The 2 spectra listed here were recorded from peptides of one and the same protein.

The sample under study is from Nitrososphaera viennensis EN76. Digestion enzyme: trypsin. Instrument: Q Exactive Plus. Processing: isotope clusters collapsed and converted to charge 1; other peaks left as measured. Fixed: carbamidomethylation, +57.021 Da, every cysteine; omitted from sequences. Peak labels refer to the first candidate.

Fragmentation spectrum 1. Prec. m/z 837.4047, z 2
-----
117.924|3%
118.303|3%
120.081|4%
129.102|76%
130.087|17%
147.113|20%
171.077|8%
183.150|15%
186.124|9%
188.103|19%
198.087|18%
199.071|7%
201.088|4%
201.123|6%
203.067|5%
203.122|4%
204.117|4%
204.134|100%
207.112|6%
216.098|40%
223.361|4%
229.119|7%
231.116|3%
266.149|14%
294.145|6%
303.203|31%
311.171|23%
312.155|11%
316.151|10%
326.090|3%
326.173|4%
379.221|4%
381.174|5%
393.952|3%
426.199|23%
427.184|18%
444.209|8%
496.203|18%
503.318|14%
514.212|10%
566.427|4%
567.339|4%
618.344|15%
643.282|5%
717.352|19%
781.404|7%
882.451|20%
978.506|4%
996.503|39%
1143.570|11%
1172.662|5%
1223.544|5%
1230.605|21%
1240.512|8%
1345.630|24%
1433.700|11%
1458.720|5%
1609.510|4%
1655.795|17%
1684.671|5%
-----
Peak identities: {"147.11": "y1 +K", "204.13": "y2 +G", "303.20": "y3 +V", "503.32": "y5 +SL", "618.34": "y6 +D", "781.40": "y7 +Y", "882.45": "y8 +T", "996.50": "y9 +N", "1143.57": "y10 +F", "1230.61": "y11 +S", "1345.63": "y12 +D", "1458.72": "y13 +L", "216.10": "b2 +QS", "444.21": "b4 +LD", "129.10": "y1-H2O", "130.09": "y1-NH3", "186.12": "y2-H2O", "198.09": "b2-H2O", "199.07": "b2-NH3", "311.17": "b3-H2O", "312.16": "b3-NH3", "426.20": "b4-H2O", "427.18": "b4-NH3", "514.21": "b5-NH3", "1240.51": "b11-H2O", "188.10": "a2", "201.12": "int SL", "203.07": "int DS", "229.12": "int LD", "316.15": "int SLD", "120.08": "imm(F)"}
Best candidate: QSLDSFNTYDSLVGK
ID confidence: 0.99
Also possible: none

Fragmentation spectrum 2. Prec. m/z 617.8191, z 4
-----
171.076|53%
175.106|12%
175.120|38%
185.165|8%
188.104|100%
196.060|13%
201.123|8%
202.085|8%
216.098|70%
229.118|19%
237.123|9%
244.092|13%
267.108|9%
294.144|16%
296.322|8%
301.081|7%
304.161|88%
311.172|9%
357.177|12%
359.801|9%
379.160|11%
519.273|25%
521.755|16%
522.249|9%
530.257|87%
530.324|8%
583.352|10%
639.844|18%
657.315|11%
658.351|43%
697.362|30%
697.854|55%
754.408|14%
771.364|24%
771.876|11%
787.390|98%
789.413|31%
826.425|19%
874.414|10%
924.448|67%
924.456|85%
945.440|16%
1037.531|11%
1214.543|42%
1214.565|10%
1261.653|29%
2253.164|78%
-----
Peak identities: {"175.12": "y1 +R", "304.16": "y2 +E", "530.26": "y4 +PE", "658.35": "y5 +K", "787.39": "y6 +E", "924.46": "y7 +H", "1037.53": "y8 +L", "519.27": "y8^2", "639.84": "y10^2 +QL", "697.36": "y11^2 +D", "789.41": "y13^2 +AI", "2253.16": "y18", "216.10": "b2 +NT", "379.16": "b3 +Y", "1261.65": "y10-NH3", "874.41": "b7-NH3", "945.44": "b8-NH3", "188.10": "a2", "201.12": "int ID-CO", "229.12": "int ID", "244.09": "int QD", "267.11": "int HE", "357.18": "int IDQ"}
Best candidate: NTYIRQDAIDQLLHEKPEER
ID confidence: 0.99
Also possible: none

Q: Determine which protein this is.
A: Rad50/SbcC-type AAA domain-containing protein (NVIE_009080, A0A060HHU9).

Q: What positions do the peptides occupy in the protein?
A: NTYIRQDAIDQLLHEKPEER (146-165), QSLDSFNTYDSLVGK (539-553).

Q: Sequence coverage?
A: covered=35; length=1120 residues; coverage=3%